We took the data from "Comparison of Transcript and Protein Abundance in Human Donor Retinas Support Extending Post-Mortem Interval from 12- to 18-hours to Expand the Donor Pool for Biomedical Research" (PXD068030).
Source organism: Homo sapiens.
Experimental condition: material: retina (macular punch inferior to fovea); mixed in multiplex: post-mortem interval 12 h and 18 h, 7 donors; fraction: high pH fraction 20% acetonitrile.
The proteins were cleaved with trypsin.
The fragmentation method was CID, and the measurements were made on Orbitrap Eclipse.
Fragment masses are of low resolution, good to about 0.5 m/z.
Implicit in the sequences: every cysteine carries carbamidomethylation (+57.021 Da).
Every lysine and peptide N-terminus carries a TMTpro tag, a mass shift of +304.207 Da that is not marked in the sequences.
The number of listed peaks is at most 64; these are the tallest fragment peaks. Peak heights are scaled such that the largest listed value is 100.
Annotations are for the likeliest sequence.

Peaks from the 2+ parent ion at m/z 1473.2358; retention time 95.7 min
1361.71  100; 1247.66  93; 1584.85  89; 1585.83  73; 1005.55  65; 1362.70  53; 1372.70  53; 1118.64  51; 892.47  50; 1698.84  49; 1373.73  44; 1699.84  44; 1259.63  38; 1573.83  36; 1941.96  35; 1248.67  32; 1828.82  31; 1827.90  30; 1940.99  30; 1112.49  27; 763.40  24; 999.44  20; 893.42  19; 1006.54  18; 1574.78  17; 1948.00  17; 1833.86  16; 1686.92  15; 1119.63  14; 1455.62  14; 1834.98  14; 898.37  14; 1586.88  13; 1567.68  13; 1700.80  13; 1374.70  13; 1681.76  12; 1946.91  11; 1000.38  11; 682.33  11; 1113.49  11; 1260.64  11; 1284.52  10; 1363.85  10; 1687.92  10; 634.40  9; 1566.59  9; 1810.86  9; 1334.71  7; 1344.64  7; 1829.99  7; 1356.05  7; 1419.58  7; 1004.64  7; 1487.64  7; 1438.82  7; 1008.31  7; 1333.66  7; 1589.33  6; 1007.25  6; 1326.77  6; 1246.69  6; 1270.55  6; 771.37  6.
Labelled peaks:
634.40: b3
682.33: y6
763.40: b4
892.47: b5
893.42: b5 iso1
898.37: y8
999.44: y9
1000.38: y9 iso1
1005.55: b6
1006.54: b6 iso1
1112.49: y10
1113.49: y10 iso1
1118.64: b7
1119.63: b7 iso1
1247.66: b8
1248.67: b8 iso1
1259.63: y11
1260.64: y11 iso1
1333.66: a9
1344.64: b9-NH3
1361.71: b9
1362.70: b9 iso1
1372.70: y12
1373.73: y12 iso1
1487.64: y13
1567.68: y14-NH3
1573.83: b11
1574.78: b11 iso1
1584.85: y14
1585.83: y14 iso1
1681.76: y15-NH3
1686.92: b12
1687.92: b12 iso1
1698.84: y15
1699.84: y15 iso1
1810.86: y16-NH3
1827.90: y16
1828.82: y16 iso1
1833.86: b13
1834.98: b13 iso1
1940.99: y17
1941.96: y17 iso1
1946.91: b14
1948.00: b14 iso1
Putative IDs:
#1 LSEEEILENPDLFLTSEATDYGR: 99%
Modified residues: only the fixed ones
Elemental formula: C123[13C]7H202N28[15N]2O47
Error: +1.9 ppm
Share of listed intensity explained: 89%
Bonds covered: 14 of 22
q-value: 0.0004
Protein match: Reticulocalbin-2 (RCN2, Q14257)
Location: 283-305
Organism: Homo sapiens
Residues the ladder does not order: L1-E3, S16-E17, A18-R23